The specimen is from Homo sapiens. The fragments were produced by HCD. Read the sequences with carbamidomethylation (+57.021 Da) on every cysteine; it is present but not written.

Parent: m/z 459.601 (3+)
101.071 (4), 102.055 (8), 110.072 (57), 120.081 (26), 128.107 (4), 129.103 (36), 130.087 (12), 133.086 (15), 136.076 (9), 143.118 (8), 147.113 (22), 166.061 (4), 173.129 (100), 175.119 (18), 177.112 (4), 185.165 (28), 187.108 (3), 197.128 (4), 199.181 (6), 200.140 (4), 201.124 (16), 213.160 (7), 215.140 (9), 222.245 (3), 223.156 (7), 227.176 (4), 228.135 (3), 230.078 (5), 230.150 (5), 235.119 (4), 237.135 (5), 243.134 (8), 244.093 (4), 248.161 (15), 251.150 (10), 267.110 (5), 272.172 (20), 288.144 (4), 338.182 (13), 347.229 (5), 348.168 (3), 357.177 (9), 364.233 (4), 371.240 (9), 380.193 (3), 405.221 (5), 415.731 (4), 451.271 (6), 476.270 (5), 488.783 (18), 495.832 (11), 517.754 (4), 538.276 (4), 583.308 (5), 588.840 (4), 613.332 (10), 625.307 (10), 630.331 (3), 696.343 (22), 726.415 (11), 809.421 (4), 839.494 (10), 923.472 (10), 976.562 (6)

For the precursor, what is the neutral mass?
Multiplying (m/z − 1.00728) by 3 gives a neutral mass of 1375.781 Da.

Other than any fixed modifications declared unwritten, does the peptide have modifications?
Nope.

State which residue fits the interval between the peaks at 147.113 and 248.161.
The spacing comes out at 101.048. That corresponds to threonine (T), residue mass 101.048.

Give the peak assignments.
immonium E (102.06) | immonium H (110.07) | y1-H2O (129.10) | y1-NH3 (130.09) | y1 (147.11) | a2 (173.13) | internal LT-H2O (197.13) | internal LI-CO (199.18) | b2 (201.12) | internal LT (215.14) | internal HL-CO (223.16) | internal LI (227.18) | y2-H2O (230.15) | internal VH (237.14) | y2 (248.16) | internal HL (251.15) | internal HE (267.11) | internal TVH (338.18) | y3 (347.23) | internal HLI (364.23) | internal IHE (380.19) | b8++ (451.27) | y4 (476.27) | y8++ (488.78) | y10++ (588.84) | y5 (613.33) | y6 (726.42) | y7 (839.49) | y8 (976.56)

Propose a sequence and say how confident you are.
SLTVHLIHEVTK
Match probability: 99%